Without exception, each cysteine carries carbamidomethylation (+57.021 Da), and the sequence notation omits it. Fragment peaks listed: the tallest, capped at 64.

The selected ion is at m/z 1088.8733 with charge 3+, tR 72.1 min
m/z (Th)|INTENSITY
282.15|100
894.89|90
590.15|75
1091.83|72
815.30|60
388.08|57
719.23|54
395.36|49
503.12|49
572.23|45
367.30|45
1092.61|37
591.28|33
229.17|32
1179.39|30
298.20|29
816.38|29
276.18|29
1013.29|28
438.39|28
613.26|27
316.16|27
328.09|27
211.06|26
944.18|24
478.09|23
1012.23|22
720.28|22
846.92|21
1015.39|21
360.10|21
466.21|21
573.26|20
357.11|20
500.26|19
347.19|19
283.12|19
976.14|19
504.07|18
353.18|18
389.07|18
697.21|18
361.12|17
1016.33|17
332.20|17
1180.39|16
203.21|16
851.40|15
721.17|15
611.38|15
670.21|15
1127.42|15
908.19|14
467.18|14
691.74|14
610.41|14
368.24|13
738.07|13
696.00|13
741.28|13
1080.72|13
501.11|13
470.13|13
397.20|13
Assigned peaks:
815.30 y6
1015.39 y8
894.89 y15^2
1091.83 y19^2
388.08 b3
503.12 b4
590.15 b5
1012.23 b8
572.23 b5-H2O
719.23 b6-H2O
360.10 a3
389.07 b3 13C
504.07 b4 13C
573.26 b5-H2O 13C
591.28 b5 13C
720.28 b6-H2O 13C
816.38 y6 13C
1016.33 y8 13C
Possible identities:
  [Gln->pyro-Glu]-QYIDSFQFAPLAIPVISNVYAEPYHQDR 90%
Explained intensity: 41%
Cleavages seen: 8 of 27
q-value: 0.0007
Protein: Polyketide biosynthesis protein PksE (pksE, O34787)

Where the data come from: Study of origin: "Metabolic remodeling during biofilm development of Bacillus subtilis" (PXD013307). Source organism: Bacillus subtilis subsp. subtilis NCIB 3610 = ATCC 6051 = DSM 10. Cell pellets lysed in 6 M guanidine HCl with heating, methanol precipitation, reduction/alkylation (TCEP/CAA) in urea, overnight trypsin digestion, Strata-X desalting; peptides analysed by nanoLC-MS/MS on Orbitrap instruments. Experimental condition: strain: NCIB 3610; material: pellicle biofilm cells; time: 32 h. Cleaved with trypsin. Dissociation method: HCD. Fragment masses are of low resolution, good to about 0.5 m/z.